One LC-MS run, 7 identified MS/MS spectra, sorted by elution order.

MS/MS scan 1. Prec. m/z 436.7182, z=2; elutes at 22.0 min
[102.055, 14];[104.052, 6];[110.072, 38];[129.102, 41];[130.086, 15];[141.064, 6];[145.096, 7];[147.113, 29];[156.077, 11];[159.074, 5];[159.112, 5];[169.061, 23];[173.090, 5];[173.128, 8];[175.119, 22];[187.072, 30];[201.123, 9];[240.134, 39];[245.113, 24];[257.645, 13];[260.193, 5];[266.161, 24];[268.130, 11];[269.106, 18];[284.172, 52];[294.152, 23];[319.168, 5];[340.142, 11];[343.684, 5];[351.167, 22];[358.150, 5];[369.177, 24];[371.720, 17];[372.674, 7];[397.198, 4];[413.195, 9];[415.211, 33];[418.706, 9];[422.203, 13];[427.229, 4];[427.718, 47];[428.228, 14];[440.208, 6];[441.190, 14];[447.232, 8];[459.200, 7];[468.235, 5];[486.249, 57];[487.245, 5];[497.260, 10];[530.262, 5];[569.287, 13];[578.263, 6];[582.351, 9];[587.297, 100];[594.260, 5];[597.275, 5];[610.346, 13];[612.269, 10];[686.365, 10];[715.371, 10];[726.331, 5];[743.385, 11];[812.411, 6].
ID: EGVTAMHK
Confidence: 0.99
Theoretical neutral mass: 871.4222 Da
Bonds covered: 7 of 7
Labelled peaks: 102.055 [a1], 104.052 [imm. M], 110.072 [imm. H], 129.102 [y1-18], 130.086 [y1-17], 145.096 [int TA-28], 147.113 [y1], 159.074 [a2], 169.061 [b2-18], 173.090 [int TA], 173.128 [int VT-28], 187.072 [b2], 201.123 [int VT], 266.161 [y2-18], 268.130 [b3-18], 269.106 [int MH], 284.172 [y2], 294.152 [y5^2+], 340.142 [int AMH], 343.684 [y6^2+], 369.177 [b4-18], 415.211 [y3], 427.718 [precursor-18^2+], 441.190 [int TAMH], 468.235 [y4-18], 486.249 [y4], 569.287 [y5-18], 587.297 [y5], 686.365 [y6], 726.331 [b7], 743.385 [y7]

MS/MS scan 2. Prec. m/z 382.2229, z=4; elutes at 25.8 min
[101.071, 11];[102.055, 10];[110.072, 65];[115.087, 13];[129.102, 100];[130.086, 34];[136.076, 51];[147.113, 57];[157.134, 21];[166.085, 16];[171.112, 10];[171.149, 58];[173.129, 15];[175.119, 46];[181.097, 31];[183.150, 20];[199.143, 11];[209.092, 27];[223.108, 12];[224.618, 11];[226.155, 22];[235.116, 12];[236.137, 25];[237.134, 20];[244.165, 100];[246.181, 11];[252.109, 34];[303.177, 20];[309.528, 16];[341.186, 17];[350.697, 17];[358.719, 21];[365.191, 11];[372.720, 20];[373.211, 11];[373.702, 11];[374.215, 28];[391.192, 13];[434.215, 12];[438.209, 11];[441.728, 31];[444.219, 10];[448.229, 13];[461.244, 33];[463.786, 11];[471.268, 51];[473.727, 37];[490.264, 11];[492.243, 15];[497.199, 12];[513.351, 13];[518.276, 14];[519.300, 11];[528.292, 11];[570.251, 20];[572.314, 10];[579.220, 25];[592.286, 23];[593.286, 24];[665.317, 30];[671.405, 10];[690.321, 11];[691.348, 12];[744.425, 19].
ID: IIRHSHPLTPAQR
Confidence: 0.99
Theoretical neutral mass: 1524.8637 Da
Bonds covered: 6 of 12
Labelled peaks: 101.071 [imm. Q], 110.072 [imm. H], 175.119 [y1], 236.137 [y4^2+], 303.177 [y2], 372.720 [b6^2+], 374.215 [y3], 471.268 [y4], 519.300 [b9-18^2+], 572.314 [y5], 744.425 [b6]

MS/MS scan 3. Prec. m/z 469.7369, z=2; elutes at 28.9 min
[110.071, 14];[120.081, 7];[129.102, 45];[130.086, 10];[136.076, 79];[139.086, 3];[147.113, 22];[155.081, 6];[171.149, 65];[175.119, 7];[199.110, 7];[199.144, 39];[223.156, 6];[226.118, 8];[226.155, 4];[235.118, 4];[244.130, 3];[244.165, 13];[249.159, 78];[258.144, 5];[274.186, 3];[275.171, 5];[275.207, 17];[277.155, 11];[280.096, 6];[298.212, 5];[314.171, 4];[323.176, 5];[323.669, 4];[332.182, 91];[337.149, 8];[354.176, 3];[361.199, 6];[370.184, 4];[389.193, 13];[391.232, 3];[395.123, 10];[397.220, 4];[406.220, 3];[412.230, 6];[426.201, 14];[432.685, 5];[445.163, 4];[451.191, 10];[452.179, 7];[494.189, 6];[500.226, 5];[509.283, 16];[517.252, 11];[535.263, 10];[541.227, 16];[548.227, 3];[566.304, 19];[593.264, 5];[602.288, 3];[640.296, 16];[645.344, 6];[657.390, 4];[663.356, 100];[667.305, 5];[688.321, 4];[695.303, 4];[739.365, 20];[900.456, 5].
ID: HIC[+57.0215]HFPK
Confidence: 0.90
Theoretical neutral mass: 937.4592 Da
Bonds covered: 4 of 6
Labelled peaks: 110.071 [imm. H], 120.081 [imm. F], 129.102 [y1-18], 130.086 [y1-17], 147.113 [y1], 223.156 [a2], 226.155 [y2-18], 244.165 [y2], 391.232 [y3], 688.321 [y5], 695.303 [b5]

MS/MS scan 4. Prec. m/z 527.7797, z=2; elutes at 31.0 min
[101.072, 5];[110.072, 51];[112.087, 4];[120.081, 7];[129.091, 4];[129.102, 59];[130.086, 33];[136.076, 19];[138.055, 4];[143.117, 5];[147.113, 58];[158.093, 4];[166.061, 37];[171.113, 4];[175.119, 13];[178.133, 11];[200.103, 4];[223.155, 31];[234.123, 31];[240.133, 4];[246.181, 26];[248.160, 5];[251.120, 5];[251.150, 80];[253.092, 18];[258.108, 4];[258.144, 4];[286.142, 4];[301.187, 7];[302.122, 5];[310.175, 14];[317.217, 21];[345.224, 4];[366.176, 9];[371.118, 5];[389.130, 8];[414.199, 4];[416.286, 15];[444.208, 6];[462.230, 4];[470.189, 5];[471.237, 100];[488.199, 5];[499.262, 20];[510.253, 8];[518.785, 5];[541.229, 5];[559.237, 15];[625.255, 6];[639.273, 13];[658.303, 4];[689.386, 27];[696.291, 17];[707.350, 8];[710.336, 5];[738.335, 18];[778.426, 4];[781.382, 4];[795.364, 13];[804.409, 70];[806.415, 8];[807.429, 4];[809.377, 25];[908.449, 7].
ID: LHDGTDVAVK
Confidence: 0.99
Theoretical neutral mass: 1053.5455 Da
Bonds covered: 7 of 9
Labelled peaks: 110.072 [imm. H], 129.102 [y1-18], 130.086 [y1-17], 143.117 [int VA-28], 147.113 [y1], 171.113 [int VA], 223.155 [a2], 246.181 [y2], 251.150 [b2], 253.092 [int HD], 286.142 [int DVA], 317.217 [y3], 366.176 [b3], 389.130 [int DGTD], 416.286 [y4], 462.230 [y9-18^2+], 471.237 [y9^2+], 639.273 [b6], 689.386 [y7], 738.335 [b7], 781.382 [a8], 804.409 [y8], 809.377 [b8], 908.449 [b9]

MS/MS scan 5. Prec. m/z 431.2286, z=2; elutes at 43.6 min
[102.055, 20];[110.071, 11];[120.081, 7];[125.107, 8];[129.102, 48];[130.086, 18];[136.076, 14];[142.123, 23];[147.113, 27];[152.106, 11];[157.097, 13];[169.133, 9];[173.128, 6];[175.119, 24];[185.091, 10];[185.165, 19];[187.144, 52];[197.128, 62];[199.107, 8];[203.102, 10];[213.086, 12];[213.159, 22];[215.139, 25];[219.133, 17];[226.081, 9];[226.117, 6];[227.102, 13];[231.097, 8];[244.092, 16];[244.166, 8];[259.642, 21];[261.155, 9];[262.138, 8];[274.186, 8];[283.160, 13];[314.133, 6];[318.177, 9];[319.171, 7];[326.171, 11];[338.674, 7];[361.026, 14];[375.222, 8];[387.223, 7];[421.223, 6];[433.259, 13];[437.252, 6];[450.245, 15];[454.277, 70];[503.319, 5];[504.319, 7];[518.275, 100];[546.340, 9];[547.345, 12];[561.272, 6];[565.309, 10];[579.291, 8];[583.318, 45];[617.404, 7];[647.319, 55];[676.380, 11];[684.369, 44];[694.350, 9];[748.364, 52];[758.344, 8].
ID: LTEPM[+15.9949]VR
Confidence: 0.99
Theoretical neutral mass: 860.4426 Da
Bonds covered: 6 of 6
Labelled peaks: 102.055 [imm. E], 175.119 [y1], 187.144 [a2], 197.128 [b2-18], 215.139 [b2], 259.642 [y4^2+], 274.186 [y2], 326.171 [b3-18], 421.223 [y3], 454.277 [y4-64], 518.275 [y4], 583.318 [y5-64], 647.319 [y5], 684.369 [y6-64], 748.364 [y6]

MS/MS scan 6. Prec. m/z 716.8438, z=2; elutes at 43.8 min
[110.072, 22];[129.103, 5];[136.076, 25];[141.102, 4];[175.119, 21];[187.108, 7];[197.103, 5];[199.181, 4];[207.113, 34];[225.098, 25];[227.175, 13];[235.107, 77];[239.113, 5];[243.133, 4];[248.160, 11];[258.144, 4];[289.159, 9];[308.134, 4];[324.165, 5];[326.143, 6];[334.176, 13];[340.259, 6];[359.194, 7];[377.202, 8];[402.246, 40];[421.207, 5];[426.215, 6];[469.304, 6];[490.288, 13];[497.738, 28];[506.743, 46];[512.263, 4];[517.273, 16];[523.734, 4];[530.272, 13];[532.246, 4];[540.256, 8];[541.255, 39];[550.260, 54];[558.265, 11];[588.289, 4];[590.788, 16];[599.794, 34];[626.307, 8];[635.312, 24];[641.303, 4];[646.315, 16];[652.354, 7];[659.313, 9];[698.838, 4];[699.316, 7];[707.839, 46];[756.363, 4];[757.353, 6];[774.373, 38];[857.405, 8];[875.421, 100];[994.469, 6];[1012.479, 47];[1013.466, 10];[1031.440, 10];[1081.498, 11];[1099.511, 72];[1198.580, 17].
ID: SFSSDRSYTLNR
Confidence: 0.90
Theoretical neutral mass: 1431.6743 Da
Bonds covered: 4 of 11
Labelled peaks: 136.076 [imm. Y], 175.119 [y1], 207.113 [a2], 235.107 [b2], 289.159 [y2], 402.246 [y3], 590.788 [y10-18^2+], 599.794 [y10^2+], 707.839 [precursor-18^2+], 1031.440 [b9], 1198.580 [y10]

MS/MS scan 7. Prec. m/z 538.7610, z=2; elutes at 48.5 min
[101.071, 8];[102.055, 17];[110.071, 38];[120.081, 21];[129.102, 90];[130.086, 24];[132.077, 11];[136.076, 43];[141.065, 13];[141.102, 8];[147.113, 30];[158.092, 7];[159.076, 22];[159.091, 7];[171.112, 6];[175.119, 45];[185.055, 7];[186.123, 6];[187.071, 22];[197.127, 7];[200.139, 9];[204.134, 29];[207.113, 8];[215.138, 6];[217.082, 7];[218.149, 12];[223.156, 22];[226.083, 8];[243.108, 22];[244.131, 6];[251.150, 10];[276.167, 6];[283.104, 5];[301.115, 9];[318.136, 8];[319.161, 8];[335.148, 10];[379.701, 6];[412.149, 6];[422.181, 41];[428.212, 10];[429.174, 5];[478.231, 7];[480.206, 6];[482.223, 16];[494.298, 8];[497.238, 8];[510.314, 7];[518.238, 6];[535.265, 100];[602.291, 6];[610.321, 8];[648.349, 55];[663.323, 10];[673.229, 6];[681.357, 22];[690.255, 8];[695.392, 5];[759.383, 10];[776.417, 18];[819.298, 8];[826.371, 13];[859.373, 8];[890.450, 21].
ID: GENQILSC[+57.0215]R
Confidence: 0.99
Theoretical neutral mass: 1075.5080 Da
Bonds covered: 7 of 8
Labelled peaks: 101.071 [imm. Q], 102.055 [imm. E], 158.092 [y1-17], 159.076 [a2], 175.119 [y1], 187.071 [b2], 283.104 [b3-18], 301.115 [b3], 335.148 [y2], 379.701 [y6-18^2+], 412.149 [b4-17], 422.181 [y3], 429.174 [b4], 518.238 [y4-17], 535.265 [y4], 648.349 [y5], 759.383 [y6-17], 890.450 [y7]
Probably mixed in: KDDTDDEIAKYDGK (3+, m/z 538.25): 147.113 [y1], 204.134 [y2], 244.131 [b2], 319.161 [y3], 482.223 [y4], 610.321 [y5], 681.357 [y6], 690.255 [b6], 819.298 [b7]

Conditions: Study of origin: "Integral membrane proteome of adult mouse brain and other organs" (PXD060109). The sample was sourced from Mus musculus. Sample details: genotype: wild type; material: kidney; extract: integral membrane fraction (carbonate-extracted); time: adult. Protein digestion was performed with trypsin.